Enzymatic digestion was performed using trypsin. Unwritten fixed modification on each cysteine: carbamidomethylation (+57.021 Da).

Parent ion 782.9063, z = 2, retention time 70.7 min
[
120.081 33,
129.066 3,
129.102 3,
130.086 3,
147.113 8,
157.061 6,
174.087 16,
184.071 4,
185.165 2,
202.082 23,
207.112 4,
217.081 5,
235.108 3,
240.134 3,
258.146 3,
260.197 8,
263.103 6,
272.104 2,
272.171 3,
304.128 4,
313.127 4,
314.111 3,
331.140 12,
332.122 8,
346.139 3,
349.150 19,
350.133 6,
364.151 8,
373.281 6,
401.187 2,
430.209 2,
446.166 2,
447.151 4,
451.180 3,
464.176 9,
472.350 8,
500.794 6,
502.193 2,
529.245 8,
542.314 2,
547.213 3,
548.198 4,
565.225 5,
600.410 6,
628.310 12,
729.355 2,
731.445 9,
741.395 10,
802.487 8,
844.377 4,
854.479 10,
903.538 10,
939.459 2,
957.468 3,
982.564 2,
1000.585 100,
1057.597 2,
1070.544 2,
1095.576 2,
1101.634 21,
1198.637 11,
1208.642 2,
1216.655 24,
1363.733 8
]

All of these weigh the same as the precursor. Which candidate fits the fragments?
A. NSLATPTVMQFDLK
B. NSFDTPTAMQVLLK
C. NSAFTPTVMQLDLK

B
Matching the b and y ions to the spectrum gives 4 for A, 17 for B and 4 for C.

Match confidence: 99%
Annotation:
147.113	y1 +K
260.197	y2 +L
373.281	y3 +L
472.350	y4 +V
600.410	y5 +Q
731.445	y6 +M
802.487	y7 +A
903.538	y8 +T
1000.585	y9 +P
500.794	y9++
1101.634	y10 +T
1216.655	y11 +D
1363.733	y12 +F
202.082	b2 +NS
349.150	b3 +F
464.176	b4 +D
565.225	b5 +T
129.102	y1-H2O
130.086	y1-NH3
542.314	y10-H2O++
184.071	b2-H2O
331.140	b3-H2O
332.122	b3-NH3
446.166	b4-H2O
447.151	b4-NH3
547.213	b5-H2O
548.198	b5-NH3
174.087	a2
207.112	internal SF-CO
217.081	internal DT
235.108	internal SF
263.103	internal FD
346.139	internal FDT-H2O
350.133	internal SFD
364.151	internal FDT
401.187	internal PTAM
430.209	internal AMQV
451.180	internal SFDT
529.245	internal PTAMQ
628.310	internal PTAMQV
120.081	immonium F